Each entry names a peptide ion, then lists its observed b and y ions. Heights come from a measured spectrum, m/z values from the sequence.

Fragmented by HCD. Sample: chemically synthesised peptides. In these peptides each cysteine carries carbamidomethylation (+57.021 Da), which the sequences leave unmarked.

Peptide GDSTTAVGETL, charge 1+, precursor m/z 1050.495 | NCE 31
1) 533.220 999 [b6]
2) 632.289 441 [b7]
3) 233.150 397 [y2]
4) 518.282 367 [y5]
5) 589.319 162 [y6]
6) 818.353 132 [b9]
7) 260.088 118 [b3]
8) 419.214 103 [y4]
9) 689.310 103 [b8]
10) 132.102 59 [y1]
11) 173.056 59 [b2]
12) 919.400 59 [b10]

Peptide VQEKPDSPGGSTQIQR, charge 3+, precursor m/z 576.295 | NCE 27
1) 472.251 999 [y9^2]
2) 750.376 759 [y14^2]
3) 846.443 529 [y8]
4) 784.384 450 [b7]
5) 228.134 410 [b2]
6) 544.320 340 [y4]
7) 645.368 310 [y5]
8) 416.262 260 [y3]
9) 789.421 260 [y7]
10) 814.405 260 [y15^2]
11) 732.400 240 [y6]
12) 621.807 190 [y12^2]
13) 303.178 150 [y2]
14) 685.855 150 [y13^2]
15) 943.496 140 [y9]
16) 175.119 100 [y1]
17) 323.188 100 [y5^2]
18) 357.177 90 [b3]
19) 469.733 90 [b9^2]
20) 498.243 90 [b10^2]
21) 515.767 90 [y10^2]
22) 697.352 80 [b6]
23) 938.458 80 [b9]
24) 1242.607 80 [y12]
25) 441.222 70 [b8^2]
26) 541.759 60 [b11^2]
27) 995.479 60 [b10]
28) 656.312 50 [b13^2]
29) 1030.528 50 [y10]
30) 1082.511 40 [b11]
31) 272.664 30 [y4^2]
32) 349.179 30 [b6^2]
33) 366.704 30 [y6^2]
34) 392.695 30 [b7^2]
35) 485.272 30 [b4]
36) 592.283 30 [b12^2]
37) 1183.559 30 [b12]
38) 712.854 20 [b14^2]
39) 395.214 10 [y7^2]

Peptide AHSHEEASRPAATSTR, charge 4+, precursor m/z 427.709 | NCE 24
1) 500.578 999 [y14^3]
2) 509.275 699 [y10^2]
3) 573.797 579 [y11^2]
4) 638.318 410 [y12^2]
5) 546.264 310 [y15^3]
6) 209.103 230 [b2]
7) 346.143 230 [b6^2]
8) 473.757 230 [y9^2]
9) 281.622 190 [b5^2]
10) 433.194 160 [b4]
11) 464.246 130 [y4]
12) 217.101 120 [b4^2]
13) 363.199 100 [y3]
14) 415.530 60 [b12^3]
15) 430.241 60 [y8^2]
16) 471.567 60 [y13^3]
17) 535.283 60 [y5]
18) 622.792 60 [b12^2]
19) 703.373 60 [y7]
20) 381.662 50 [b7^2]
21) 391.851 50 [b11^3]
22) 296.135 40 [b3]
23) 335.821 40 [b9^3]
24) 706.847 40 [y13^2]
25) 175.119 30 [y1]
26) 232.627 30 [y4^2]
27) 276.167 30 [y2]
28) 352.190 20 [y7^2]
29) 425.881 20 [y12^3]
30) 587.273 20 [b11^2]
31) 750.363 20 [y14^2]
32) 1499.720 20 [y14]

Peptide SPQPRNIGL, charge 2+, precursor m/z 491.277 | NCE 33
1) 669.404 999 [y6]
2) 797.463 210 [y7]
3) 185.092 120 [b2]
4) 447.761 120 [y8^2]
5) 189.123 90 [y2]
6) 680.347 90 [b6]
7) 132.102 70 [y1]
8) 313.151 50 [b3]
9) 850.453 50 [b8]
10) 793.432 40 [b7]
11) 340.677 30 [b6^2]
12) 572.352 30 [y5]
13) 397.219 20 [b7^2]
14) 425.730 20 [b8^2]
15) 894.516 20 [y8]

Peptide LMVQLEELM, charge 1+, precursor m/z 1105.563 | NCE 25
1) 843.428 999 [b7]
2) 956.512 549 [b8]
3) 714.385 460 [b6]
4) 585.343 430 [b5]
5) 472.259 370 [b4]
6) 245.132 160 [b2]
7) 762.370 140 [y6]
8) 344.200 120 [b3]
9) 634.312 100 [y5]
10) 861.439 60 [y7]
11) 392.185 30 [y3]
12) 150.058 20 [y1]

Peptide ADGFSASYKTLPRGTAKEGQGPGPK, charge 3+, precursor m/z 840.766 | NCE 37
1) 1065.569 999 [y21^2]
2) 986.534 979 [y19^2]
3) 797.439 799 [y16^2]
4) 244.093 759 [b3]
5) 398.240 719 [y4]
6) 455.261 679 [y5]
7) 861.487 639 [y17^2]
8) 1022.053 619 [y20^2]
9) 244.166 480 [y2]
10) 943.018 480 [y18^2]
11) 187.071 470 [b2]
12) 640.341 350 [y7]
13) 690.373 280 [y14^2]
14) 301.187 260 [y3]
15) 1379.739 180 [y14]
16) 746.915 160 [y15^2]
17) 769.384 160 [y8]
18) 292.164 140 [y6^2]
19) 1126.585 120 [y12]
20) 391.161 100 [b4]
21) 1167.614 100 [y23^2]
22) 968.516 90 [y10]
23) 1139.103 90 [y22^2]
24) 897.479 80 [y9]
25) 147.113 60 [y1]
26) 1593.871 60 [y16]
27) 478.193 50 [b5]

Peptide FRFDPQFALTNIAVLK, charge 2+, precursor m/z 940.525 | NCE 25
1) 566.272 999 [b4]
2) 1314.778 619 [y12]
3) 761.396 599 [b13^2]
4) 725.878 440 [b12^2]
5) 260.197 340 [y2]
6) 810.930 340 [b14^2]
7) 147.113 180 [y1]
8) 359.265 180 [y3]
9) 430.302 150 [y4]
10) 1620.853 150 [b14]
11) 669.336 140 [b11^2]
12) 867.472 110 [b15^2]
13) 1521.785 110 [b13]
14) 1122.573 100 [b9]
15) 612.314 80 [b10^2]
16) 758.477 80 [y7]
17) 1450.748 80 [b12]
18) 938.452 70 [b7]
19) 942.598 60 [y9]
20) 1223.621 60 [b10]
21) 1337.664 60 [b11]
22) 505.248 50 [b8^2]
23) 1733.937 50 [b15]
24) 561.790 40 [b9^2]

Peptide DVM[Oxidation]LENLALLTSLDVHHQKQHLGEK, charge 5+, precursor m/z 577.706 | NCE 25
1) 586.308 999 [y15^3]
2) 878.958 646 [y15^2]
3) 624.003 635 [y16^3]
4) 828.434 423 [y14^2]
5) 661.697 353 [y17^3]
6) 552.625 270 [y14^3]
7) 718.308 259 [b6]
8) 831.392 235 [b7]
9) 728.376 212 [y12^2]
10) 784.918 188 [y13^2]
11) 902.429 188 [b8]
12) 685.376 176 [y18^3]
13) 935.500 165 [y16^2]
14) 670.863 106 [y11^2]
15) 362.138 94 [b3]
16) 604.265 94 [b5]
17) 1015.513 82 [b9]
18) 215.103 59 [b2]
19) 447.578 59 [y11^3]
20) 523.615 59 [y13^3]
21) 475.222 47 [b4]
22) 147.113 24 [y1]
23) 621.329 24 [y10^2]
24) 870.455 24 [b23^3]
25) 484.270 12 [y8^2]

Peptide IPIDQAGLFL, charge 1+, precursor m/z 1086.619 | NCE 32
1) 695.372 999 [b7]
2) 973.535 869 [y9]
3) 439.255 759 [b4]
4) 567.314 589 [b5]
5) 211.144 569 [b2]
6) 808.456 460 [b8]
7) 955.525 330 [b9]
8) 279.170 300 [y2]
9) 638.351 220 [b6]
10) 324.228 170 [b3]
11) 648.372 130 [y6]

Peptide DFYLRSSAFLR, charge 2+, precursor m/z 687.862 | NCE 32
1) 630.348 999 [y10^2]
2) 175.119 350 [y1]
3) 680.373 240 [y6]
4) 263.103 150 [b2]
5) 1087.521 130 [b9]
6) 426.166 90 [b3]
7) 1200.605 90 [b10]
8) 940.452 80 [b8]
9) 593.341 50 [y5]
10) 556.814 40 [y9^2]
11) 695.351 40 [b5]
12) 288.203 20 [y2]
13) 418.741 20 [y7^2]
14) 435.271 20 [y3]
15) 475.283 20 [y8^2]
16) 506.309 20 [y4]

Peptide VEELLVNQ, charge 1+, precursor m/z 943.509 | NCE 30
1) 358.161 999 [b3]
2) 471.245 949 [b4]
3) 584.329 679 [b5]
4) 229.118 450 [b2]
5) 261.119 360 [y2]
6) 360.188 140 [y3]
7) 147.076 130 [y1]
8) 683.397 110 [b6]
9) 473.272 50 [y4]

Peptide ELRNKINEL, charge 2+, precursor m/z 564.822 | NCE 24
1) 499.275 999 [b8^2]
2) 500.301 809 [y8^2]
3) 754.457 547 [b6]
4) 375.187 262 [y3]
5) 641.373 214 [b5]
6) 243.134 190 [b2]
7) 434.754 190 [b7^2]
8) 868.500 166 [b7]
9) 488.271 71 [y4]
10) 132.102 48 [y1]
11) 261.145 48 [y2]
12) 399.235 24 [b3]
13) 443.759 24 [y7^2]
14) 513.278 24 [b4]
15) 616.366 24 [y5]
16) 730.409 24 [y6]

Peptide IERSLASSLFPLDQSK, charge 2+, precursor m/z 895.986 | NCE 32
1) 1104.605 999 [b10]
2) 687.367 949 [y6]
3) 1429.769 410 [b13]
4) 957.536 390 [b9]
5) 234.145 340 [y2]
6) 477.230 330 [y4]
7) 362.203 220 [y3]
8) 834.436 170 [y7]
9) 147.113 140 [y1]
10) 844.452 130 [b8]
11) 1314.742 130 [b12]
12) 1557.827 70 [b14]
13) 399.235 60 [b3]
14) 774.923 60 [y14^2]
15) 590.314 50 [y5]
16) 757.420 50 [b7]
17) 486.267 40 [b4]
18) 599.351 40 [b5]
19) 479.272 30 [b9^2]
20) 947.520 30 [y8]
21) 1034.552 30 [y9]
22) 1121.584 30 [y10]
23) 1192.621 30 [y11]
24) 1644.859 30 [b15]
25) 243.134 20 [b2]
26) 653.356 20 [y12^2]
27) 839.444 20 [y15^2]
28) 1392.737 20 [y13]
29) 422.730 10 [b8^2]
30) 552.806 10 [b10^2]
31) 715.388 10 [b13^2]
32) 1305.705 10 [y12]

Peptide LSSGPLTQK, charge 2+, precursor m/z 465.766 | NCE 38
1) 376.219 999 [y3]
2) 730.409 519 [y7]
3) 817.441 500 [y8]
4) 586.356 480 [y5]
5) 201.123 400 [b2]
6) 643.377 400 [y6]
7) 275.171 360 [y2]
8) 147.113 280 [y1]
9) 293.682 280 [y5^2]
10) 489.303 180 [y4]
11) 442.230 70 [b5]
12) 322.192 30 [y6^2]